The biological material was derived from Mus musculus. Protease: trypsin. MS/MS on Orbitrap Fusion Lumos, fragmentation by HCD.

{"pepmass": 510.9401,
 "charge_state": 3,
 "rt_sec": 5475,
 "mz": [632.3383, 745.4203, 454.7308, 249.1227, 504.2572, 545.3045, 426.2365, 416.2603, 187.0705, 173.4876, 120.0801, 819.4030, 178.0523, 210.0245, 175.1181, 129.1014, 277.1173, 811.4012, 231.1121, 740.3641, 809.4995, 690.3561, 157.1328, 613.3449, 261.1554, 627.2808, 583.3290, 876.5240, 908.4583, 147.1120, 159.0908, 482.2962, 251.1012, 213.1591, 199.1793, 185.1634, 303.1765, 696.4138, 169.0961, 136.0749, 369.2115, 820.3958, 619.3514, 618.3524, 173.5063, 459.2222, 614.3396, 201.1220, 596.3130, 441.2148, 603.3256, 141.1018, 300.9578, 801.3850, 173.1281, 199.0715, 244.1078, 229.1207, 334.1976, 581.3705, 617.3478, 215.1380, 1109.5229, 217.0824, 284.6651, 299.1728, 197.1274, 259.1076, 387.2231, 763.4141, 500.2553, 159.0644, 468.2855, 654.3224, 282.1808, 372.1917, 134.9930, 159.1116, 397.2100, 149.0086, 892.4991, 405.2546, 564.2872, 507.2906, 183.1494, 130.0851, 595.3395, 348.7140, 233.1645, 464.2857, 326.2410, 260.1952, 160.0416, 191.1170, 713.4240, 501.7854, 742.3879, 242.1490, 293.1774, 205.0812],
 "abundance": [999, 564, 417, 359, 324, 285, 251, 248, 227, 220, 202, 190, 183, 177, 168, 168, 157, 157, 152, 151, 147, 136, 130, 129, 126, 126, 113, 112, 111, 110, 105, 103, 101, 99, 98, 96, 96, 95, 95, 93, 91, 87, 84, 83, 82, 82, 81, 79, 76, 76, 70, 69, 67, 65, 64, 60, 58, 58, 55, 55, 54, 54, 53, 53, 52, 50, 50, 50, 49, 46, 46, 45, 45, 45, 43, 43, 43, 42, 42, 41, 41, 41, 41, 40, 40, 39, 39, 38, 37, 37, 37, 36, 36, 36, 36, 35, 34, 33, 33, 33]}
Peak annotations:
y(1)-H2O	129.1014
y(1)-NH3	130.0851
y(1)	147.1120
W immonium	159.0908
y(2)	261.1554
b(4)	500.2553
y(4)	504.2572
b(5)-H2O	595.3395
b(5)-NH3	596.3130
y(5)	603.3256
b(5)	613.3449
y(6)	690.3561
y(7)-H2O	801.3850
y(7)	819.4030
Candidate peptides:
* WKGQLVESVGWNK	very likely, 90%
PTMs: none | Elemental formula: C71H107N19O19 | Explained intensity: 15% | Cleavages seen: 8 of 12 | Protein's organism: Mus musculus | Precursor neutral mass: 1529.798 Da | Order not fixed by the main ion series: W1-Q4, G10-W11